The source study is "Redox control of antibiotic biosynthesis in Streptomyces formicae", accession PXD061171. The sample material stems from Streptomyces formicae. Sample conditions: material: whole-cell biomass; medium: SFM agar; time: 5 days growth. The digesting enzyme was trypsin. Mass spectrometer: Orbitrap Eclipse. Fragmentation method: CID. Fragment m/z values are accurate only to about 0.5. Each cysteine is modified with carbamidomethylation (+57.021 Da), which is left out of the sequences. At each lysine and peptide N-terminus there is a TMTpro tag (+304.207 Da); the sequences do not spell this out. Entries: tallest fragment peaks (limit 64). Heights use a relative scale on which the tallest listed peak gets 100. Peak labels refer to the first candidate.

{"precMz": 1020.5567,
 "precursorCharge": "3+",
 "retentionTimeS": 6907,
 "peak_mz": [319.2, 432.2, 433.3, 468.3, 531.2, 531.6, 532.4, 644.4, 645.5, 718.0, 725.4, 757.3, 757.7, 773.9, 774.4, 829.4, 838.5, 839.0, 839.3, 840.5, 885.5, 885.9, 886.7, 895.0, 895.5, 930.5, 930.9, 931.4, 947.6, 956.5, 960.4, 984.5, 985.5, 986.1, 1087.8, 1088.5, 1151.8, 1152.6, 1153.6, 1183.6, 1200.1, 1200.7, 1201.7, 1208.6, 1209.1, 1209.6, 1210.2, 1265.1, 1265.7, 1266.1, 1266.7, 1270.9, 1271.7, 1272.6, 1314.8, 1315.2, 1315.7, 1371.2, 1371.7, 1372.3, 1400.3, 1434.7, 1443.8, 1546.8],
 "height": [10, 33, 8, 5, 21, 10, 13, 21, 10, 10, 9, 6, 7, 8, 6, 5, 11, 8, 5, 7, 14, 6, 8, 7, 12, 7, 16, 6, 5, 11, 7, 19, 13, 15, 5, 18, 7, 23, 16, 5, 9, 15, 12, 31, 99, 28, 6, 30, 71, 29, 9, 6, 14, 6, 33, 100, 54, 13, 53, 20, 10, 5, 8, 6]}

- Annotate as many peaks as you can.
  319.2: y3 | 432.2: y4 | 531.2: y5 | 644.4: y6 | 885.5: y8 | 1200.7: y11 | 1271.7: y12 | 468.3: b1 | 725.4: b4 | 840.5: b5 | 984.5: b7 | 1152.6: b9 | 1546.8: b13 | 773.9: b13^2 | 838.5: b14^2 | 895.5: b15^2 | 930.9: b16^2 | 1088.5: b19^2 | 1209.1: b21^2 | 1265.1: b22^2 | 1314.8: b23^2 | 1371.7: b24^2 | 1400.3: b25^2 | 1183.6: y11-NH3 | 829.4: b14-H2O^2 | 885.9: b15-H2O^2 | 956.5: y9 or a7 | 433.3: y4 M+1 | 645.5: y6 M+1 | 985.5: b7 M+1 | 1153.6: b9 M+1 | 1201.7: y11 M+1 | 1272.6: y12 M+1

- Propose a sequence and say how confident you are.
  YSAVDGSPAPALIELADEAQLLVLGSR 0.99

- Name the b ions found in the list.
  b1, b4, b5, b7, b9, b13, b14, b15, b16, b19, b21, b22, b23, b24 and b25.

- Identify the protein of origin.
  Universal stress protein family (KY5_0123c, A0A291Q0F1), residues 83 to 109.

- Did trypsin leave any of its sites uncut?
  No site was missed.